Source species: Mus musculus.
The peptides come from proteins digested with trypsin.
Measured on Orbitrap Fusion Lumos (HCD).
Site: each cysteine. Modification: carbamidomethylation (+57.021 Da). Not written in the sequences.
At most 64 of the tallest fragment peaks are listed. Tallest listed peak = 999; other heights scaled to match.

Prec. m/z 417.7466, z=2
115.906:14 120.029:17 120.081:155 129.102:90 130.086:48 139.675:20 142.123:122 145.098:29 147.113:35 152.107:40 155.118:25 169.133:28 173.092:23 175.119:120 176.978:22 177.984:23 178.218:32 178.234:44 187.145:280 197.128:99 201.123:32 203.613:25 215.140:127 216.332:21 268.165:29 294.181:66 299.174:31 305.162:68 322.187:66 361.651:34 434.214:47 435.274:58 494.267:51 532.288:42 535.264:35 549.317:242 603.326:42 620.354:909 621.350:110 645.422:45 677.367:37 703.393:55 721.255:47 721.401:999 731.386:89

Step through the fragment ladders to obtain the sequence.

The neutral mass of the precursor (m/z 417.7466, 2+) is 833.479 Da.

Beginning at water plus a proton (19.018), read the y ions from the C-terminus:
y1 175.119: +156.101 = R
y2 322.187: +147.068 = F
y3 435.274: +113.087 = L/I
y4 549.317: +114.043 = N
y5 620.354: +71.037 = A
y6 721.401: +101.047 = T
What remains between the final y ion and the whole peptide (MH+)? 113.08 = L/I

The peptide assignment is ITANLFR, for which the calculated mass is 833.476 Da. Caveat: nothing in these steps tells L from I.

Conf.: 99%
Interpreted peaks: 120.081 (immonium F), 145.098 (int TA-CO), 173.092 (int TA), 175.119 (y1), 187.145 (a2), 197.128 (b2-H2O), 215.140 (b2), 268.165 (b3-H2O), 299.174 (int ANL), 305.162 (y2-NH3), 322.187 (y2), 435.274 (y3), 532.288 (y4-NH3), 549.317 (y4), 603.326 (y5-NH3), 620.354 (y5), 703.393 (y6-H2O), 721.401 (y6)